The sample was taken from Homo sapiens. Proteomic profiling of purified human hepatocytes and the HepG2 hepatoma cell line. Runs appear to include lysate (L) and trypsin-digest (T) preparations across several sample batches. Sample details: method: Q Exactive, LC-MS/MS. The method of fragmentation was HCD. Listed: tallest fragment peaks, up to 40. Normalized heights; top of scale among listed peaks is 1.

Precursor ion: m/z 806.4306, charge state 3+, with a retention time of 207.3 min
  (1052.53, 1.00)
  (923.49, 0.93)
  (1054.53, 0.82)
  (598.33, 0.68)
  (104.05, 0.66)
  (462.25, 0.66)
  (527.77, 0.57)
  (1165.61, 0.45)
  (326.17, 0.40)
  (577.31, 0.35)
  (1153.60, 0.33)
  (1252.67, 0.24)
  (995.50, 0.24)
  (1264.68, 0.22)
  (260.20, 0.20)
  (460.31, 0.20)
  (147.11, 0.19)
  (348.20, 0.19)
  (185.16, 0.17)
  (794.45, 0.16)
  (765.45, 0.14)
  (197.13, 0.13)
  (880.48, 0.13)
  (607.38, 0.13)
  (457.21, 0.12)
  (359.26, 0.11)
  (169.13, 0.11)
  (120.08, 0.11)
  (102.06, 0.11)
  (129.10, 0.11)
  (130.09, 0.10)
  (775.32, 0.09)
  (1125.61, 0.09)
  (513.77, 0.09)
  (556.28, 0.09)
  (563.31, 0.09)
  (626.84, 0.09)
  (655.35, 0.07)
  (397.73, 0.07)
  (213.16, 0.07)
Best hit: ARAEGIPVEMVVIGDDSAFTVLK, probability 99%
Modifications: none | Molecular formula: C107H177N27O34S | Calculated mass: 2416.2672 Da | Protein's organism: Homo sapiens | Precursor neutral mass: 2416.270 Da
Peak assignments: immonium E at 102.06, immonium M at 104.05, immonium F at 120.08, y1-H2O at 129.10, y1-NH3 at 130.09, y1 at 147.11, int. PV-CO at 169.13, int. VI-CO at 185.16, int. PV at 197.13, int. VI at 213.16, y2 at 260.20, int. PVE at 326.17, b7++ at 348.20, y3 at 359.26, b8++ at 397.73, int. PVEM at 457.21, y4 at 460.31, b9++ at 462.25, b10++ at 527.77, int. PVEMV at 556.28, b11++ at 577.31, b6 at 598.33, y5 at 607.38, b12++ at 626.84, int. PVEMVV at 655.35, y7 at 765.45, b8 at 794.45, y8 at 880.48, b9 at 923.49, y9 at 995.50, y10 at 1052.53, b10 at 1054.53, a11 at 1125.61, b11 at 1153.60, y11 at 1165.61, b12 at 1252.67, y12 at 1264.68